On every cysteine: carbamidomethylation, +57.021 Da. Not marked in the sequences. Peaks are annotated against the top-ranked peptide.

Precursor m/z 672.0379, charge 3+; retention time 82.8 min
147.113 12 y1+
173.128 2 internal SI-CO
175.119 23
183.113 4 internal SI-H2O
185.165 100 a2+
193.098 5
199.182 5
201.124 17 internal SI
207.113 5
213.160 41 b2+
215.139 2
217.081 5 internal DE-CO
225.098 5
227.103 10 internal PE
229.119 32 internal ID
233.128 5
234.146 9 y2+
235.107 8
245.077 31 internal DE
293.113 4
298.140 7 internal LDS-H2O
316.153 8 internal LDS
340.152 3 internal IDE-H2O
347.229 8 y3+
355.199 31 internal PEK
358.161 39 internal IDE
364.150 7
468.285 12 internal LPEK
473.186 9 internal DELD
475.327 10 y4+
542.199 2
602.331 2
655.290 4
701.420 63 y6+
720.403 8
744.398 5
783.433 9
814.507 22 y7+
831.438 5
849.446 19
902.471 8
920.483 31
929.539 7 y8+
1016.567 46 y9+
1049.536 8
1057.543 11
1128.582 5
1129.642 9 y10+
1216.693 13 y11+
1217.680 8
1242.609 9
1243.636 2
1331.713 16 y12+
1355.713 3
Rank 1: VIIDELDSISDLPEKLSK
P(correct): 99%
Competing matches: -
Mods: none | Chemical formula: C89H152N20O32 | Theoretical neutral mass: 2013.0882 Da | Matched intensity: 73% | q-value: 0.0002 | Neutral mass: 2013.092 Da

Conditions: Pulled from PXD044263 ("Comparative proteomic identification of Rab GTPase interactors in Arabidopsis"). Sample organism: Arabidopsis thaliana. Conditions of this sample: strain: Col-0; material: roots; treatment: naphthyl acetic acid; dose: 5 µM; time: 3 days after treatment (17 days growth); medium: 0.3x Murashige and Skoog, 1% sucrose, liquid; extract: anti-GFP co-immunoprecipitation of crosslinked microsomes. Enzyme used for proteolysis: trypsin. Measurements were performed with Q Exactive as the instrument.